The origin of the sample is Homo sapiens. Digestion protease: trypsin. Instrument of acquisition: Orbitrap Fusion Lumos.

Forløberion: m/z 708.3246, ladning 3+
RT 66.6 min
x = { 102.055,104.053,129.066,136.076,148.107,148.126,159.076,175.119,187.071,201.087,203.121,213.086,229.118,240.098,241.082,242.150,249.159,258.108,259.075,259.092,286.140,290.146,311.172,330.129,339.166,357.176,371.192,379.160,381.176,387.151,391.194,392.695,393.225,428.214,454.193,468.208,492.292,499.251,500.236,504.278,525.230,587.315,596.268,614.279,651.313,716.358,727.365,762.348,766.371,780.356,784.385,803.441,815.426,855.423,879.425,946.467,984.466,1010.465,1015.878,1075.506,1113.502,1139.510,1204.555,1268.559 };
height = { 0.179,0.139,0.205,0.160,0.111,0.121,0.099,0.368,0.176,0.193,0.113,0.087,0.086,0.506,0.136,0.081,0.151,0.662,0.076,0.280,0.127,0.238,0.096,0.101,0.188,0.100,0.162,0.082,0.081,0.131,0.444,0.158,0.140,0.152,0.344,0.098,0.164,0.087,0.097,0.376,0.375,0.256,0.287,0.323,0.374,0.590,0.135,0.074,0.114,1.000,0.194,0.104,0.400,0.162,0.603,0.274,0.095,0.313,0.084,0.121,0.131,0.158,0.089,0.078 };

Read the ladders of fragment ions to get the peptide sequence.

The 3+ precursor ion, m/z 708.3246, has neutral mass 2121.952 Da.

Start at 19.018 (water plus a proton) and follow the y series from the C-terminus:
y1 175.119: +156.101 = R
y2 290.146: +115.027 = D
y3 391.194: +101.048 = T
y4 504.278: +113.084 = L/I
y5 651.313: +147.035 = M(+15.99)
y6 780.356: +129.043 = E
y7 879.425: +99.069 = V
y8 1010.465: +131.040 = M
y9 1139.510: +129.045 = E
y10 1268.559: +129.049 = E
Delta mass, final y ion to intact peptide (MH+): 854.40 = a stretch that the mass alone does not identify

The b-ion series, read from the N-terminus, with a start of 1.007 (one proton):
b2 258.108: +257.101 = possibly A + W, or C(+57.02) + P, or E + Q
b3 357.176: +99.068 = V
b? 614.279: +257.103 = possibly A + W, or C(+57.02) + P, or E + Q
b? 727.365: +113.086 = L/I
b? 784.385: +57.020 = G
b? 855.423: +71.038 = A
b? 984.466: +129.043 = E
b? 1113.502: +129.036 = E

What the steps support is (257.101 Da)V(257.103 Da)LGAEEMVEM[Oxidation]LTDR; they leave the rest open. Each L may be isoleucine.

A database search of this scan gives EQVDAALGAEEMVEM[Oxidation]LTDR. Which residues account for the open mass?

Gap 257.101 -> EQ (257.101)
Gap 257.103 -> DAA (257.101)
Calculated mass 2121.956 Da; observed 2121.952 Da.

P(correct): 99%
Fragment matches:
  780.356 y6
  258.108 b2
  879.425 y7
  716.358 y6-CH4SO
  240.098 b2-H2O
  391.194 y3
  815.426 y7-CH4SO
  504.278 y4
  525.230 b5-H2O
  651.313 y5
  175.119 y1
  454.193 b4-H2O
  614.279 b6
  1010.465 y8
  596.268 b6-H2O
  259.092 int. EE
  946.467 y8-CH4SO
  587.315 y5-CH4SO
  290.146 y2
  129.066 int. GA
  784.385 b8
  201.087 int. AE
  339.166 b3-H2O
  102.055 a1
  187.071 int. DA
  855.423 b9
  371.192 int. DAAL
  1139.510 y9
  104.053 imm(M)
  241.082 b2-NH3
  727.365 b7
  387.151 int. GAEE
  1113.502 b11
  286.140 int. VDA
  1075.506 y9-CH4SO
  766.371 b8-H2O
  330.129 int. AEE
  357.176 b3
  159.076 int. DA-CO
  984.466 b10
  1204.555 y10-CH4SO
  229.118 int. VE
  242.150 int. ALG
  1268.559 y10
  762.348 y6-H2O